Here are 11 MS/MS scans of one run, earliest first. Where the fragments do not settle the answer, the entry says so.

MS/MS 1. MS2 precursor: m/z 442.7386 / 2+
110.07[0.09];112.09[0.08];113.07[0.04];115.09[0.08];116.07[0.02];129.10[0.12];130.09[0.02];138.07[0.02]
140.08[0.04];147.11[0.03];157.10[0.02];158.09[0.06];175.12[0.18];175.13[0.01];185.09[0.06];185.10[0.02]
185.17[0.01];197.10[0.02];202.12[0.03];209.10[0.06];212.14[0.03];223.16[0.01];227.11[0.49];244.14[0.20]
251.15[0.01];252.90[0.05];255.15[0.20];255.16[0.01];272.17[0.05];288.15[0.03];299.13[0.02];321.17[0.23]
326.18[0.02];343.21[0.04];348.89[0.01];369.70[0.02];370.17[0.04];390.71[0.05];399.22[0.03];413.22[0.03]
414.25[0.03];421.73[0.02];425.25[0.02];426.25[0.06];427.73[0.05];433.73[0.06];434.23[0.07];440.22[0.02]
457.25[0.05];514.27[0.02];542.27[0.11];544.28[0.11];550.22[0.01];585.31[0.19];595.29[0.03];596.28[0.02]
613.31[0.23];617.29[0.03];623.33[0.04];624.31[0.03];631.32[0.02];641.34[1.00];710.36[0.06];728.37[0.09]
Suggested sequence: SRPSNAPR (99%)
Formula: C35H61N15O12
Matched intensity: 77%
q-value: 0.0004
Marked peaks: {"imm(R-NH3)": 112.09, "internal PS-CO": 157.10, "y1-NH3": 158.09, "y1": 175.12, "internal PS": 185.09, "b2-NH3": 227.11, "b2": 244.14, "y2-NH3": 255.15, "y2": 272.17, "internal PSN": 299.13, "y6++": 321.17, "y3-NH3": 326.18, "y3": 343.21, "internal PSNA": 370.17, "y7-NH3++": 390.71, "y7++": 399.22, "precursor-H2O++": 433.73, "precursor-NH3++": 434.23, "y4-NH3": 440.22, "y4": 457.25, "a5": 514.27, "b5": 542.27, "y5": 544.28, "a6": 585.31, "b6-H2O": 595.29, "b6-NH3": 596.28, "b6": 613.31, "y6-H2O": 623.33, "y6-NH3": 624.31, "y6": 641.34, "b7": 710.36}

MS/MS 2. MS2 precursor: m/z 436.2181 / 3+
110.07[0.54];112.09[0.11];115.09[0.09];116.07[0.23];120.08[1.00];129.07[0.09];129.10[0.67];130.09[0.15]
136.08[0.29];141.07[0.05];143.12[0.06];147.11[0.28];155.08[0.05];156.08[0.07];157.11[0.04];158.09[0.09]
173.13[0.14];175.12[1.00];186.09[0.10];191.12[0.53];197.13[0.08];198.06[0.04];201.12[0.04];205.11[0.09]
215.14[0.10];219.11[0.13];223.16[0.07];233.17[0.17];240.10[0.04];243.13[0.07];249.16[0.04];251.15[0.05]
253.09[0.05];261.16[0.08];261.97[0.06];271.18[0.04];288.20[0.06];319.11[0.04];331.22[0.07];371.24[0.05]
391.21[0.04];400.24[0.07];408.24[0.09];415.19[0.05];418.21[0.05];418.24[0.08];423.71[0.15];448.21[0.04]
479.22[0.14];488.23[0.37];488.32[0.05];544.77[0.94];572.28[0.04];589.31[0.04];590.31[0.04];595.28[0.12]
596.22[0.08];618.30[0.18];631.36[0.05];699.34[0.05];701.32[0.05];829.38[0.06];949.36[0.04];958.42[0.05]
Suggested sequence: AFLEQEEERR (99%)
Formula: C55H87N17O20
Matched intensity: 55%
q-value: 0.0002
Marked peaks: {"imm(R-NH3)": 112.09, "imm(F)": 120.08, "y1-H2O": 157.11, "y1-NH3": 158.09, "y1": 175.12, "a2": 191.12, "internal LE-CO": 215.14, "b2": 219.11, "internal FL-CO": 233.17, "internal LE": 243.13, "internal FL": 261.16, "y2": 331.22, "y6-NH3++": 415.19, "y6++": 423.71, "y7-H2O++": 479.22, "y7++": 488.23, "y8++": 544.77, "y9++": 618.30, "b6-NH3": 701.32, "b7-H2O": 829.38, "b8-H2O": 958.42}

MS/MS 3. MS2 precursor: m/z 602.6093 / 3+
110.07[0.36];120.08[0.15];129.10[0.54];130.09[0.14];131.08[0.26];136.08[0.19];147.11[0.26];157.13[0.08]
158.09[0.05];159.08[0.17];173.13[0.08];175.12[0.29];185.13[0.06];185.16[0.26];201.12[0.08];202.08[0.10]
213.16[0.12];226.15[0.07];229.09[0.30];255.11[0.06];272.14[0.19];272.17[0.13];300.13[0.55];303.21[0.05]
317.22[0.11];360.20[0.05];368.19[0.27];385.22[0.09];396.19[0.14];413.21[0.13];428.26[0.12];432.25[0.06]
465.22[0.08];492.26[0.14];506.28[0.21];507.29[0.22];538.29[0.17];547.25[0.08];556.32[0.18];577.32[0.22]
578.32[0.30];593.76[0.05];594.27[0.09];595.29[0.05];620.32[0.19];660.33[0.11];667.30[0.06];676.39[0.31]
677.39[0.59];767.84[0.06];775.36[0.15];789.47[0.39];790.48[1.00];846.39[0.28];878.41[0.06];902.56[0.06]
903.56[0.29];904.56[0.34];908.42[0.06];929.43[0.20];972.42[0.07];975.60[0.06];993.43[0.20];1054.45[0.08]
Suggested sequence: SALSNFDVEM(ox)THSSHK (90%)
Formula: C75H116N22O28S
Matched intensity: 19%
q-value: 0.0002
Marked peaks: {"imm(H)": 110.07, "imm(F)": 120.08, "y1-H2O": 129.10, "y1-NH3": 130.09, "a2": 131.08, "y1": 147.11, "b2": 159.08, "y10++": 593.76, "y5": 595.29, "y11++": 667.30, "y13++": 767.84, "y8-CH4SO": 908.42, "y8": 972.42}

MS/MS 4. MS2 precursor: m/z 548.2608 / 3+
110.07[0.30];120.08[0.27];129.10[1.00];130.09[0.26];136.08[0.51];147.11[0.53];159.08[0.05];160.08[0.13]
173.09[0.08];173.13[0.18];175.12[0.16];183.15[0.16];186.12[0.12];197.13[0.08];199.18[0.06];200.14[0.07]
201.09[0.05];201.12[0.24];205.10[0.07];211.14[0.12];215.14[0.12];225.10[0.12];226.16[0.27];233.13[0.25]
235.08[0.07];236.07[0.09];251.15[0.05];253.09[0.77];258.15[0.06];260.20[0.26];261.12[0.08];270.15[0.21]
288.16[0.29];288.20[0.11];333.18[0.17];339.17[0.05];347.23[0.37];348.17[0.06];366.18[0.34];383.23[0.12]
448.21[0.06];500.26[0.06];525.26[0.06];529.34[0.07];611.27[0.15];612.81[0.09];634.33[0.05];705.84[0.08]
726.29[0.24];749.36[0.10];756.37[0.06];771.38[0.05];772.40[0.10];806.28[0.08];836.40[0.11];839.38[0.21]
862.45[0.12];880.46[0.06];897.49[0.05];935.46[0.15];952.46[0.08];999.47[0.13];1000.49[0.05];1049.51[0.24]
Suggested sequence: MTGEGPAHLDMNITR (90%)
Formula: C67H111N21O23S2
Matched intensity: 14%
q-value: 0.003
Marked peaks: {"imm(H)": 110.07, "y1": 175.12, "y3-H2O++": 186.12, "a2": 205.10, "y6-H2O++": 366.18, "y8++": 500.26, "y11++": 612.81, "y5": 634.33, "y13++": 705.84, "y6": 749.36, "y14++": 756.37, "y7": 862.45}

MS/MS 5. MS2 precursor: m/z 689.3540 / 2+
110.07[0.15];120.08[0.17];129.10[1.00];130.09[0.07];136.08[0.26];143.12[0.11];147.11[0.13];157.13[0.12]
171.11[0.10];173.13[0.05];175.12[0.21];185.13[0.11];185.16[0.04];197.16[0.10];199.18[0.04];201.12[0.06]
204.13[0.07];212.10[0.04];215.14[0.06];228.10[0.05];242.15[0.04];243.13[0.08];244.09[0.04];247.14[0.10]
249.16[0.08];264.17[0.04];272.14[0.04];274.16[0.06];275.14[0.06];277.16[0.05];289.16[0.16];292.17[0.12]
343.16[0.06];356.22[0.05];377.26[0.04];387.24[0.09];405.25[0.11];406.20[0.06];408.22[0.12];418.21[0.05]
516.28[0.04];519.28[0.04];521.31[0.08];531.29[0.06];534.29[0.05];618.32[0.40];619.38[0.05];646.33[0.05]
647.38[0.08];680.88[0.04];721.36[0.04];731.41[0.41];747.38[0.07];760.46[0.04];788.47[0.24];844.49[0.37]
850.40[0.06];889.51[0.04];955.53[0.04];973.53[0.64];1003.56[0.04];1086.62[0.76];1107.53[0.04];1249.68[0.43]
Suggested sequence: SGTENTPGIIGFGK (90%)
Formula: C60H96N16O21
Matched intensity: 24%
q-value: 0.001
Marked peaks: {"imm(F)": 120.08, "y1-H2O": 129.10, "y1-NH3": 130.09, "y1": 147.11, "y2": 204.13, "b3-H2O": 228.10, "y4": 408.22, "y5": 521.31, "y8": 788.47, "y9": 889.51, "y10": 1003.56}

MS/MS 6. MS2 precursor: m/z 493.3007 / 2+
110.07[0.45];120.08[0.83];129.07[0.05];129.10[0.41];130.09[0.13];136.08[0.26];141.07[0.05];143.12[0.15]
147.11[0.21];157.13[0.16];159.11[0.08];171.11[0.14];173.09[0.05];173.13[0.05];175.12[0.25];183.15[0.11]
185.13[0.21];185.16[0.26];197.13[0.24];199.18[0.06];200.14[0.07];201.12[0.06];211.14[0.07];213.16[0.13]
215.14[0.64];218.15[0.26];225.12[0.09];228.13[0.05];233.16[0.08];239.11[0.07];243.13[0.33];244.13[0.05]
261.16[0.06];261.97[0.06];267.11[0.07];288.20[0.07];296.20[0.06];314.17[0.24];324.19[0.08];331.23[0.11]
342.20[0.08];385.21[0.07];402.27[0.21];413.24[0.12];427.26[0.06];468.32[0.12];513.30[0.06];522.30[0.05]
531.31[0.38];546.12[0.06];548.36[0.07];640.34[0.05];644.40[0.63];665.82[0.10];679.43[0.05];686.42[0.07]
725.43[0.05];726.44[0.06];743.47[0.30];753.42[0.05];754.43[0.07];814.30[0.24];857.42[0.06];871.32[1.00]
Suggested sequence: ELVLEAIAK (99%)
Formula: C45H80N10O14
Matched intensity: 42%
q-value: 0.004
Marked peaks: {"y1-H2O": 129.10, "y1-NH3": 130.09, "y1": 147.11, "y2-H2O": 200.14, "y2-NH3": 201.12, "a2": 215.14, "y2": 218.15, "b2-H2O": 225.12, "b2": 243.13, "internal LEA": 314.17, "b3-H2O": 324.19, "y3": 331.23, "b3": 342.20, "internal EAIA": 385.21, "y4": 402.27, "internal VLEA": 413.24, "internal LEAI": 427.26, "y5-H2O": 513.30, "y5": 531.31, "y6": 644.40, "y7-NH3": 726.44, "y7": 743.47}

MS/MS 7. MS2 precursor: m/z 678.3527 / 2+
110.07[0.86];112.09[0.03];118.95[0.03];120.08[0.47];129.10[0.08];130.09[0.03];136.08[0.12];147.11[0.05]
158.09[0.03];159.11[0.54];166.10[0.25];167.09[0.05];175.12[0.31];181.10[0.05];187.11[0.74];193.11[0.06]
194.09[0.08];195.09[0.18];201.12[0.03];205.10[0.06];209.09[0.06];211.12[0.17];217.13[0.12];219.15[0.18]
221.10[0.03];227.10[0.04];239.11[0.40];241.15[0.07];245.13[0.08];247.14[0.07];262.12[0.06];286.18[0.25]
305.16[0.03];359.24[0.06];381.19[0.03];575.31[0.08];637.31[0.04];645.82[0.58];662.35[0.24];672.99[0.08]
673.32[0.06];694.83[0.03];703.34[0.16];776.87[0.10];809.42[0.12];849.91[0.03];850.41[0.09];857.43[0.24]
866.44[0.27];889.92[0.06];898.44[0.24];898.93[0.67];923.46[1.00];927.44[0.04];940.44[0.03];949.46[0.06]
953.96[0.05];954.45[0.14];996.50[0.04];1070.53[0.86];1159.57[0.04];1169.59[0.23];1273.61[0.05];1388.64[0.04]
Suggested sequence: SVVFGGFSSEALR (99%)
Formula: C61H94N16O19
Matched intensity: 50%
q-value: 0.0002
Marked peaks: {"imm(R-NH3)": 112.09, "imm(F)": 120.08, "y1-NH3": 158.09, "a2": 159.11, "y1": 175.12, "b2": 187.11, "internal FG": 205.10, "internal VF-CO": 219.15, "internal VF": 247.14, "internal FGG": 262.12, "b3": 286.18, "y3": 359.24, "y5": 575.31, "y6": 662.35, "y7": 809.42, "b9-H2O": 850.41, "y8": 866.44, "y9": 923.46, "y10": 1070.53, "y11": 1169.59}

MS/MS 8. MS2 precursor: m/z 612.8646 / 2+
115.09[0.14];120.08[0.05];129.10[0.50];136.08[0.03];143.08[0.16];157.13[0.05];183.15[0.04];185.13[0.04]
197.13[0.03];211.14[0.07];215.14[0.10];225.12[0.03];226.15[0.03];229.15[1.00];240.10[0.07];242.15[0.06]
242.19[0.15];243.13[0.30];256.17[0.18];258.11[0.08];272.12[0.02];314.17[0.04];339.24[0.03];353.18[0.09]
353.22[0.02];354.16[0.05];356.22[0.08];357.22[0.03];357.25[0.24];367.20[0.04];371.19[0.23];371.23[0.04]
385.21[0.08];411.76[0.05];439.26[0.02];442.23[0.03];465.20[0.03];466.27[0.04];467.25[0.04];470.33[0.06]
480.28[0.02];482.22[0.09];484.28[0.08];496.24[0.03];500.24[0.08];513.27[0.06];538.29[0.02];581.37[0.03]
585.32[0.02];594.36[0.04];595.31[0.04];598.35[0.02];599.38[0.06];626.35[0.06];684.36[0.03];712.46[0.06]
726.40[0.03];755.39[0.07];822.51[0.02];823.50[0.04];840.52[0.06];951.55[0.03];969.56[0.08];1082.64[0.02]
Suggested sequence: AALEQLELKPI (99%)
Formula: C56H97N13O17
Matched intensity: 79%
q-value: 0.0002
Marked peaks: {"a2": 115.09, "b2": 143.08, "internal AL-CO": 157.13, "internal AL": 185.13, "y2-H2O": 211.14, "internal LE-CO": 215.14, "internal LE-H2O": 225.12, "internal KP": 226.15, "y2": 229.15, "internal EQ-H2O": 240.10, "internal QL": 242.15, "internal LK": 242.19, "internal LE": 243.13, "b3": 256.17, "internal EQ": 258.11, "internal ALE": 314.17, "y3-H2O": 339.24, "internal LEQ-H2O": 353.18, "internal ELK-H2O": 353.22, "internal LEL": 356.22, "a4": 357.22, "y3": 357.25, "b4-H2O": 367.20, "internal LEQ": 371.19, "internal ELK": 371.23, "b4": 385.21, "y7-H2O++": 411.76, "internal ALEQ": 442.23, "y4": 470.33, "internal LEQL": 484.28, "b5-NH3": 496.24, "internal EQLE": 500.24, "b5": 513.27, "y5-H2O": 581.37, "a6": 598.35, "y5": 599.38, "b6": 626.35, "y6": 712.46, "b7": 755.39, "y7-H2O": 822.51, "y7-NH3": 823.50, "y7": 840.52, "y8-H2O": 951.55, "y8": 969.56, "y9": 1082.64}

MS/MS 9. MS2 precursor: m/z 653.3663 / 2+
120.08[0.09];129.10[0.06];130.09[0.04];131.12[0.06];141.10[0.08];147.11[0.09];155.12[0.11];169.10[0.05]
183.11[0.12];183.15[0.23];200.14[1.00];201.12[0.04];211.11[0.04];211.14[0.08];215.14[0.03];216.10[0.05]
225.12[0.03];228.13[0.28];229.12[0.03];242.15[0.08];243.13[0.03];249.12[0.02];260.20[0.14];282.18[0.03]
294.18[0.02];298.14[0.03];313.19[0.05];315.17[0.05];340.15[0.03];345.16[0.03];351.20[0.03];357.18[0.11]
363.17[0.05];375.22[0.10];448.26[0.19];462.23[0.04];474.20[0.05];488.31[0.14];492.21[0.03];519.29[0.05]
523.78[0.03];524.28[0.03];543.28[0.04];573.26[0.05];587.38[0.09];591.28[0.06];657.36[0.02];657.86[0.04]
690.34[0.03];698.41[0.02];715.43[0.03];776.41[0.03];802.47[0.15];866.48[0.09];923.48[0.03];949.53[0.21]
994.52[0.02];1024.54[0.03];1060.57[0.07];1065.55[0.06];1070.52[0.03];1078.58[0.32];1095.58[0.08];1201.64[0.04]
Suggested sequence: PIASAPFNTLFK (55%); else anything else (45%)
Marked peaks: {"imm(F)": 120.08, "y1-H2O": 129.10, "y1-NH3": 130.09, "y1": 147.11, "a2": 183.15, "b2": 211.14, "b3": 282.18, "y2": 294.18, "internal FNT-H2O": 345.16, "b4-H2O": 351.20, "internal FNT": 363.17, "b6-H2O": 519.29, "y7": 866.48, "y9": 1024.54, "y10": 1095.58}

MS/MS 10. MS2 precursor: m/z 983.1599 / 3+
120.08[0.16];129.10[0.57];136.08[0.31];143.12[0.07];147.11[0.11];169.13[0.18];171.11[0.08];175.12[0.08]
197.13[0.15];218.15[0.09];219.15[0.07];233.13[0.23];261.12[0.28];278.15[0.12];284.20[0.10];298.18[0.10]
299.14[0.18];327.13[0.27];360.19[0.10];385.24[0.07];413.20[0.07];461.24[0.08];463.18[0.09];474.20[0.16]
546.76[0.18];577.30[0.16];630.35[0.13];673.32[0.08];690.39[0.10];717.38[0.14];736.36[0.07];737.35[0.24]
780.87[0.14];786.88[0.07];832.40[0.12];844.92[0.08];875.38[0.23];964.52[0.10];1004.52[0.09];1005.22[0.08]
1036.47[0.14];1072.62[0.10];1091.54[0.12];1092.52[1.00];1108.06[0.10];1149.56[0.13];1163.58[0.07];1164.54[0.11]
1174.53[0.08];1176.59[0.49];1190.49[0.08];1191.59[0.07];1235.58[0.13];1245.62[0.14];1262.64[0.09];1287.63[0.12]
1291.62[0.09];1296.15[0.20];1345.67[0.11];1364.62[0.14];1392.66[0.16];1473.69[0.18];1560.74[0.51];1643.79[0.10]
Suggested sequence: GLITTDEGSHYLGEVALVPYDSPISN(deam)AK (95%)
Formula: C131H203N31O46
Matched intensity: 43%
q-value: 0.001
Marked peaks: {"y1-H2O": 129.10, "imm(Y)": 136.08, "a2": 143.12, "y1": 147.11, "b2": 171.11, "y2": 218.15, "b3": 284.20, "internal SPI": 298.18, "internal VPY": 360.19, "b4": 385.24, "internal DSPI": 413.20, "internal PYDS": 463.18, "y10++": 546.76, "y6": 630.35, "internal PYDSPI": 673.32, "y7": 717.38, "b14++": 737.35, "b15++": 786.88, "y8": 832.40, "y10": 1092.52, "b11": 1174.53, "y11": 1191.59, "b12": 1287.63, "b27-NH3++": 1392.66, "b14": 1473.69, "b16": 1643.79}

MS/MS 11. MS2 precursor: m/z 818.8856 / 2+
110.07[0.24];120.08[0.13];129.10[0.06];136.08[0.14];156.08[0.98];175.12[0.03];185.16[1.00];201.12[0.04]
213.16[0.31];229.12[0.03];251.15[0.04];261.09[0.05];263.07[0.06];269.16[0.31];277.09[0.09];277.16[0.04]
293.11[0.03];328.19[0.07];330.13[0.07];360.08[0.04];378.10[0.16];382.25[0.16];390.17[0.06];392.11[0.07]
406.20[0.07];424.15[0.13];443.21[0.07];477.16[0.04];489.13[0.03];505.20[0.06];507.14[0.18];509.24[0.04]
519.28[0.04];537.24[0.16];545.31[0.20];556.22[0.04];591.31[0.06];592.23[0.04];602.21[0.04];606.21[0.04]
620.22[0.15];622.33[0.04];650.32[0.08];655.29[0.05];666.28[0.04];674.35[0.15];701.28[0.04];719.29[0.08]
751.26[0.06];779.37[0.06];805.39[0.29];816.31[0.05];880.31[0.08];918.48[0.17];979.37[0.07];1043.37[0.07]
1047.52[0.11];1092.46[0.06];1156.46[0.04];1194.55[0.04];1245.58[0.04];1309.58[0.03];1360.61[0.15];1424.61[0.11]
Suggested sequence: IVDDM(ox)ELMEYLIH (99%)
Formula: C72H113N15O24S2
Matched intensity: 82%
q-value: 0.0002
Marked peaks: {"imm(H)": 110.07, "imm(Y)": 136.08, "y1": 156.08, "a2": 185.16, "b2": 213.16, "y2-H2O": 251.15, "internal ME": 261.09, "internal DM(ox)": 263.07, "y2": 269.16, "internal M(ox)E": 277.09, "internal YL": 277.16, "internal EY": 293.11, "b3": 328.19, "internal VDD": 330.13, "internal DDM(ox)": 378.10, "y3": 382.25, "internal M(ox)EL": 390.17, "internal DM(ox)E": 392.11, "internal EYL": 406.20, "internal MEY": 424.15, "b4": 443.21, "internal VDDM(ox)": 477.16, "internal DM(ox)EL": 505.20, "internal DDM(ox)E": 507.14, "internal EYLI": 519.28, "internal LMEY": 537.24, "y4": 545.31, "y10++": 655.29, "y5": 674.35, "b6-H2O": 701.28, "b6": 719.29, "y6": 805.39, "y7": 918.48, "y8": 1047.52, "b9": 1092.46, "y9": 1194.55, "y10-CH4SO": 1245.58, "y10": 1309.58, "y11-CH4SO": 1360.61, "y11": 1424.61}

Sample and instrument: The proteins had been digested by trypsin. Instrument: Orbitrap Exploris 480; fragmentation: HCD.